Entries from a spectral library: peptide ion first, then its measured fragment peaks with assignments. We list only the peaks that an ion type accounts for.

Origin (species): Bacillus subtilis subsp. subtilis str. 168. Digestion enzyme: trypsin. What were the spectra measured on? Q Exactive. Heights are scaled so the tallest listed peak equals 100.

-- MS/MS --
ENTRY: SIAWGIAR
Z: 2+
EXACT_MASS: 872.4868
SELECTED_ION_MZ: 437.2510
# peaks
112.087 <1> immonium R-NH3
159.092 <12> immonium W
173.128 <100> a2
175.119 <13> y1
201.123 <27> b2
229.129 <4> y2-NH3
230.128 <4> internal AW-CO
244.108 <2> internal WG
246.156 <2> y2
254.150 <2> b3-H2O
258.123 <4> internal AW
272.160 <3> b3
315.146 <3> internal AWG
416.261 <26> y4
428.228 <1> internal IAWG
602.340 <21> y5
673.378 <43> y6
Confidence: 0.99